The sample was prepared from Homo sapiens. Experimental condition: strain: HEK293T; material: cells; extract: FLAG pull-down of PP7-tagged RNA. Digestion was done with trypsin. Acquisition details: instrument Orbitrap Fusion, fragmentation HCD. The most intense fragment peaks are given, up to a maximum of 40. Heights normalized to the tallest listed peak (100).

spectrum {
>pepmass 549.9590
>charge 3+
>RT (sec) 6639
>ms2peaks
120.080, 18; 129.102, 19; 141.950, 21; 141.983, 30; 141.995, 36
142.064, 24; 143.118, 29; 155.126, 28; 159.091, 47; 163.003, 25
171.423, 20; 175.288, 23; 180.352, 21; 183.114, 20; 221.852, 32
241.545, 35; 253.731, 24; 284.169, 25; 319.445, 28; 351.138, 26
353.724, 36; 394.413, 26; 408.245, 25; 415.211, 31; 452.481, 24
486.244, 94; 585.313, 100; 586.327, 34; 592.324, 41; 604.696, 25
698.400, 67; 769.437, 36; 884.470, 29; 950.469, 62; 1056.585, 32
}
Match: GLGHQVATDALVAMEK[+8.0142]
ID confidence: 0.99
Modifications: a heavy SILAC label on K16; Monoisotopic mass: 1646.8541 Da; Precursor mass error: +0.6 ppm; Intensity explained: 45%; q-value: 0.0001; Protein: RNA-splicing ligase RtcB homolog (RTCB, Q9Y3I0); Protein's organism: Homo sapiens; Measured neutral mass: 1646.855 Da; Order not fixed by the main ion series: G1-V6, A7-T8
Peak annotations: 143.118: a2, 155.126: y1, 284.169: y2, 415.211: y3, 486.244: y4, 585.313: y5, 592.324: b6, 698.400: y6, 769.437: y7, 884.470: y8, 950.469: b10